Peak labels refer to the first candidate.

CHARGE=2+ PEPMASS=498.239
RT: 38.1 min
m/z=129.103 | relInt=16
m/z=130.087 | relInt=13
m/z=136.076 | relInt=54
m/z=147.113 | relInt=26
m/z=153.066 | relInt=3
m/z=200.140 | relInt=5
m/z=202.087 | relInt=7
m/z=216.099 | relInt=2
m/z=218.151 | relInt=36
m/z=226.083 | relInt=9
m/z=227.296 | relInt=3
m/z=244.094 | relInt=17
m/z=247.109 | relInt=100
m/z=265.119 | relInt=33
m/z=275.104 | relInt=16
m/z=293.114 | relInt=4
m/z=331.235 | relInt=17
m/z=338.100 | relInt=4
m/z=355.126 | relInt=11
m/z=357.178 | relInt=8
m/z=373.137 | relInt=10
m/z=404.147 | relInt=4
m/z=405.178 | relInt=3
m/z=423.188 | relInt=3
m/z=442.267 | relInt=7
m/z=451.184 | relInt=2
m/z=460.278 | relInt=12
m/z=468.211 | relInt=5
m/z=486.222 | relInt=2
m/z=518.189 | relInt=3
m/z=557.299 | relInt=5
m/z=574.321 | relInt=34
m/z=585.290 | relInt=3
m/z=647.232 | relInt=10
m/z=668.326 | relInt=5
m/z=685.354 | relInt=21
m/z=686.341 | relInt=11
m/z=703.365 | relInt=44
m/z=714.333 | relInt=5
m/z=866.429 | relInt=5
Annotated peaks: 129.103 -> y1-H2O+ | 130.087 -> y1-NH3+ | 136.076 -> Y immonium | 147.113 -> y1+ | 200.140 -> y2-H2O+ | 216.099 -> a2+ | 218.151 -> y2+ | 226.083 -> b2-H2O+ | 244.094 -> b2+ | 331.235 -> y3+ | 442.267 -> y4-H2O+ | 460.278 -> y4+ | 518.189 -> b4-H2O+ | 647.232 -> b5-H2O+
Assignment: QDYEEIAK
Estimated confidence: strong, 95%
PTMs: none | Molecular formula: C43H66N10O17 | Calculated mass: 994.4607 Da | Share of listed intensity explained: 39% | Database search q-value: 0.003 | Stretches of unproven order: Q1-D2, Y3-E4

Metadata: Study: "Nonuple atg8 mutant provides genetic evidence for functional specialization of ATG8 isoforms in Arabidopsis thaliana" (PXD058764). The sample derives from Arabidopsis thaliana. The sample: strain: Col-0; material: seedlings, 7-day-old; extract: streptavidin pull-down of biotinylated proteins, on-bead trypsin digest. The digest was prepared with trypsin. MS/MS on Orbitrap Exploris 480, fragmentation by HCD.